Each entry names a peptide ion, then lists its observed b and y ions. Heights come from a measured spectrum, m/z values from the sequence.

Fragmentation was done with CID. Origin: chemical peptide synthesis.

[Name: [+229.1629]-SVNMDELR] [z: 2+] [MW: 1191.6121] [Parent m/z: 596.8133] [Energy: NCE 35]
m/z,abundance,label
175.119,7,y1
288.203,77,y2
317.202,6,b1
416.271,6,b2
417.246,66,y3
530.314,10,b3
532.273,3,y4
661.354,9,b4
663.313,2,y5
776.381,100,b5
777.356,32,y6
876.424,7,y7
905.424,93,b6
1018.508,16,b7

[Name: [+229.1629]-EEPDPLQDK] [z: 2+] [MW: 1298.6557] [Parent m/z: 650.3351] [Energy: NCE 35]
m/z,abundance,label
262.140,2,y2
358.185,1,y6(2+)
359.213,2,b1
390.198,2,y3
488.255,7,b2
503.282,1,y4
585.308,2,b3
600.335,90,y5
700.335,100,b4
812.415,3,y7
910.472,6,b6
1038.531,4,b7
1153.557,3,b8

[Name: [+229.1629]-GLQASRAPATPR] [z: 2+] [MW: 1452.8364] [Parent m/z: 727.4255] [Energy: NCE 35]
m/z,abundance,label
400.276,29,b2
527.791,14,y10(2+)
528.334,43,b3
541.309,71,y5
584.333,29,y11(2+)
591.843,71,b10(2+)
599.371,71,b4
612.346,57,y6
640.370,57,b11(2+)
686.403,100,b5
842.505,43,b6
913.542,43,b7
1081.632,29,b9
1182.679,43,b10
1279.732,43,b11

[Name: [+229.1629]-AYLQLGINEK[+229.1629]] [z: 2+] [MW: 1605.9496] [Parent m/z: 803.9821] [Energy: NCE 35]
m/z,abundance,label
301.207,24,b1
376.276,33,y1
464.271,52,b2
505.318,17,y2
577.355,52,b3
619.361,53,y3
705.413,100,b4
732.445,18,y4
789.467,99,y5
818.497,41,b5
875.519,32,b6
902.551,60,y6
988.603,34,b7
1030.609,41,y7
1102.646,14,b8
1143.693,39,y8
1231.688,28,b9
1306.757,32,y9

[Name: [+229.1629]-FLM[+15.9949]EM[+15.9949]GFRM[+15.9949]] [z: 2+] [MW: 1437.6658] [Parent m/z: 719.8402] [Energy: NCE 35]
m/z,abundance,label
377.239,29,b1
490.323,14,b2
637.358,100,b3
673.280,43,y5
766.401,43,b4
1062.442,14,y8

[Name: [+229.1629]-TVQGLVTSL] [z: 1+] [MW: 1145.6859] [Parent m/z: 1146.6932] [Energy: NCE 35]
m/z,abundance,label
331.218,2,b1
430.286,10,b2
558.345,23,b3
615.366,33,b4
717.414,1,y7
728.450,86,b5
816.483,1,y8
827.519,100,b6
928.567,52,b7
1015.599,25,b8

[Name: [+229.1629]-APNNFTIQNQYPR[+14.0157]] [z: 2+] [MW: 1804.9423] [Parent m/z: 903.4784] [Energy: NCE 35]
m/z,abundance,label
286.187,5,y2
301.207,29,b1
449.251,5,y3
466.751,1,y7(2+)
512.303,4,b3
517.275,2,y8(2+)
577.309,5,y4
590.809,2,y9(2+)
626.346,13,b4
647.831,1,y10(2+)
691.352,13,y5
704.852,2,y11(2+)
753.378,31,y12(2+)
773.414,19,b5
819.411,24,y6
874.462,28,b6
932.495,16,y7
987.546,29,b7
1033.542,30,y8
1115.605,16,b8
1180.611,15,y9
1229.648,7,b9
1294.654,9,y10
1357.706,10,b10
1408.697,4,y11
1505.750,100,y12
1520.770,20,b11
1617.822,2,b12

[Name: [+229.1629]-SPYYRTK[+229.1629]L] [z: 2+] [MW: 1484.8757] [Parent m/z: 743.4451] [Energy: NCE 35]
m/z,abundance,label
317.202,33,b1
489.360,11,y2
499.269,4,b6(2+)
577.318,11,b3
585.348,41,y7(2+)
590.407,20,y3
677.898,39,b7(2+)
896.483,7,b5
909.572,9,y5
997.530,9,b6
1072.635,2,y6
1169.688,100,y7

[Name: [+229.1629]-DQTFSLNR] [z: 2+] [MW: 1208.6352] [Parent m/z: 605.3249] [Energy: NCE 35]
m/z,abundance,label
175.119,10,y1
289.162,5,y2
345.197,87,b1
369.201,2,y6(2+)
402.246,6,y3
473.256,28,b2
489.278,17,y4
574.303,56,b3
636.346,22,y5
721.372,53,b4
737.394,29,y6
808.404,72,b5
865.453,100,y7
921.488,39,b6
1035.531,66,b7

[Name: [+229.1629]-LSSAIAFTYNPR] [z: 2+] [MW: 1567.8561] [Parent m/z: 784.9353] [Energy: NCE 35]
m/z,abundance,label
272.172,15,y2
343.254,43,b1
386.215,6,y3
430.286,22,b2
517.318,24,b3
549.278,8,y4
570.296,9,y10(2+)
588.355,55,b4
613.812,9,y11(2+)
650.326,26,y5
701.440,69,b5
772.477,65,b6
797.394,27,y6
868.431,63,y7
919.545,33,b7
981.515,45,y8
1020.593,24,b8
1052.552,28,y9
1139.584,37,y10
1183.656,6,b9
1226.616,100,y11
1297.699,36,b10
1394.752,3,b11